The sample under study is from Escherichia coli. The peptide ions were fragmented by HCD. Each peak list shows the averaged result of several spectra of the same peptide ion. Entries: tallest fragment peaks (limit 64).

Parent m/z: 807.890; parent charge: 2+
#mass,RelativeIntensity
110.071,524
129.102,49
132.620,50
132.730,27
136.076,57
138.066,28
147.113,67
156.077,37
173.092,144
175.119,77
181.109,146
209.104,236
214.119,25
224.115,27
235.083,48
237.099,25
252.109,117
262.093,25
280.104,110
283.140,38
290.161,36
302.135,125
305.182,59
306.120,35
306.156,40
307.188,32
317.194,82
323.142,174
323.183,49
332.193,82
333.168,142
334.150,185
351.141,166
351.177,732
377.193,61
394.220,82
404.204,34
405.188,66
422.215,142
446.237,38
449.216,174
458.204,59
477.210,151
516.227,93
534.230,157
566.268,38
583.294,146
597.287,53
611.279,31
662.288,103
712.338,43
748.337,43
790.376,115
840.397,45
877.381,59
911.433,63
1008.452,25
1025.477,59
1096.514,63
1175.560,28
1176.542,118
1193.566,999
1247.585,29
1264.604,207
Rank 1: VNHAPANAQEHEAAR
Probability: 0.99
PTMs: none
Theoretical neutral mass: 1613.7659 Da
Explained intensity: 70%
Residues the ladder does not order: V1-N2
Labelled peaks: 1193.566 = y11, 351.177 = b3, 110.071 = imm. H, 209.104 = int HA, 1264.604 = y12, 334.150 = b3-NH3, 323.142 = int NHA, 583.294 = y5, 181.109 = int HA-CO, 333.168 = b3-H2O, 422.215 = b4, 1176.542 = y11-NH3, 252.109 = int NH, 317.194 = y3, 394.220 = a4, 175.119 = y1, 405.188 = b4-NH3, 911.433 = y8, 1096.514 = y10, 377.193 = int HAPA, 1025.477 = y9, 597.287 = y11(2+), 323.183 = a3, 840.397 = y7, 712.338 = y6, 306.156 = int HAP, 446.237 = y4, 283.140 = int PAN, 566.268 = y5-NH3, 404.204 = b4-H2O, 611.279 = int PANAQE, 1247.585 = y12-NH3, 1175.560 = y11-H2O, 224.115 = int NH-CO, 214.119 = b2, 1008.452 = y9-NH3